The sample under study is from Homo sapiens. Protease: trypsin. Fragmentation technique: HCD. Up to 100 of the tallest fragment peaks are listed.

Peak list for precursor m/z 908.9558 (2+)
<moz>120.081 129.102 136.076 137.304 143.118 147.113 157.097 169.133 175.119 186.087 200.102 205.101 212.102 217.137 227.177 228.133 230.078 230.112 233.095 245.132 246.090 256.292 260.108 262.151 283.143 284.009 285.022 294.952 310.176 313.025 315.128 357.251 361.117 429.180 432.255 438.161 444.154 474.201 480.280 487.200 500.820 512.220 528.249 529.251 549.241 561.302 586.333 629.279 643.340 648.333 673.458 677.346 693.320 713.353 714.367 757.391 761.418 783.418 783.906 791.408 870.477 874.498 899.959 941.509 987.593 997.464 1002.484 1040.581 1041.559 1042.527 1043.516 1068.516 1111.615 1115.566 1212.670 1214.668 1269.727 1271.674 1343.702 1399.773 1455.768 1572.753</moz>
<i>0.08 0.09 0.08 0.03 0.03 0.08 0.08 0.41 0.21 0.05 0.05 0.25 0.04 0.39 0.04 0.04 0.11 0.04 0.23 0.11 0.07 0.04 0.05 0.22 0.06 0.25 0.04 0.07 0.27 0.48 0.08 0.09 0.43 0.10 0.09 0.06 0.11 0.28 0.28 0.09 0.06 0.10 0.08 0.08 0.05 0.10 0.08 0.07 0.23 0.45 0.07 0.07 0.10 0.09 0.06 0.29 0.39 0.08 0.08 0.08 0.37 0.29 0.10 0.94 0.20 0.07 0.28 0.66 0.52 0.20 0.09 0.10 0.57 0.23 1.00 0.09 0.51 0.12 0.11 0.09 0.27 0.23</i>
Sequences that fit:
1. TMQ(+0.98)GEGPQLLLSEAVSR (prob. 0.70)
2. TMQGEGPQLLLSEAVSR with an M+1 precursor (prob. 0.15)
Deamidation and a 13C precursor both add about 1 Da.
From protein: Large proline-rich protein BAG6 (BAG6, P46379); Observed mass: 1815.897 Da
Marked peaks under the best match:
m/z 1269.727: y12
m/z 648.333: y6
m/z 761.418: y7
m/z 874.498: y8
m/z 1455.768: y14
m/z 205.101: a2
m/z 233.095: b2
m/z 262.151: y2
m/z 175.119: y1
m/z 987.593: y9
m/z 561.302: y5
m/z 899.959: precursor-H2O(2+)
m/z 432.255: y4
m/z 783.906: y15-H2O(2+)
Probably mixed in: LMNDMTAVALNYGIYK (2+), giving y1 147.113, b2 245.132, y2 310.176, b4 474.201, y4 480.280, y6 757.391, y7 870.477, y8 941.509, y9 1040.581, y10 1111.615, y11 1212.670, y12 1343.702